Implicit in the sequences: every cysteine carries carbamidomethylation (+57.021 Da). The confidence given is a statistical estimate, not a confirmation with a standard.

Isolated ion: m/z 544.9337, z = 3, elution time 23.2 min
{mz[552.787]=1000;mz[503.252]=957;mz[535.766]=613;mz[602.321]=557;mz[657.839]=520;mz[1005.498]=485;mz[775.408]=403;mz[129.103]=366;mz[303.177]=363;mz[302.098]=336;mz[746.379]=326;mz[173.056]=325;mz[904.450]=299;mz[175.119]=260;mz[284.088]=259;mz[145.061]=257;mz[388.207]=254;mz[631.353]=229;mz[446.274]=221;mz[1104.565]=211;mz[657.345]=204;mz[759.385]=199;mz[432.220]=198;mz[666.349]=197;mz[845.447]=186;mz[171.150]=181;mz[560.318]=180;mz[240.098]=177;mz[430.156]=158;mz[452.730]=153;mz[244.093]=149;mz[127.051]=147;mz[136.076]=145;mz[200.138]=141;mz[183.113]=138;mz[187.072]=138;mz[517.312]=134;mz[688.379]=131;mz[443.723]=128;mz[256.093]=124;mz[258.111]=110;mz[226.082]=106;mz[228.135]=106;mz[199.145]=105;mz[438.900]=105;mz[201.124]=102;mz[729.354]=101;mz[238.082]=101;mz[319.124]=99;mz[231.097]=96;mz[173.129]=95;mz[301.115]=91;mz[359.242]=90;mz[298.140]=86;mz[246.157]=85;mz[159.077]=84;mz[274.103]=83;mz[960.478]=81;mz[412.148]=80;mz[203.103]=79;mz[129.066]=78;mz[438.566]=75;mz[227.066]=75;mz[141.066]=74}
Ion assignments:
y1	175.119
y2	303.177
y3	432.220
y4	560.318
y5	688.379
y6	775.408
y6^2	388.207
y7	904.450
y7^2	452.730
y8	1005.498
y8^2	503.252
y9	1104.565
y9^2	552.787
y10^2	602.321
y11^2	666.349
y13^2	759.385
b2	173.056
b3	302.098
b4	430.156
y7-H2O^2	443.723
y11-H2O^2	657.345
y11-NH3^2	657.839
b3-H2O	284.088
b4-H2O	412.148
a2	145.061
a3	274.103
internal GE-CO	159.077
internal VV-CO	171.150
internal VT-CO	173.129
internal VT-H2O	183.113
internal GE	187.072
internal VV	199.145
internal QV-CO	200.138
internal VT	201.124
internal TE-CO	203.103
internal QV	228.135
internal TE	231.097
internal EQ-H2O	240.098
internal EQ	258.111
Ranking:
* N(+0.98)GEQVVTESQKEQR [0.99]
Elemental formula: C65H109N21O28
Matched intensity: 71%
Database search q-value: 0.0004
Species: Homo sapiens
Neutral mass: 1631.779 Da
Stretches of unproven order: none

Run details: Organisms in this study: Homo sapiens and Mus musculus. Experimental condition: strain: hiPSC-derived induced neurons; material: induced neurons; time: 3 weeks; extract: postsynaptic density fraction. Digestion protease: trypsin. Fragment spectra were generated by HCD and measured on Q Exactive.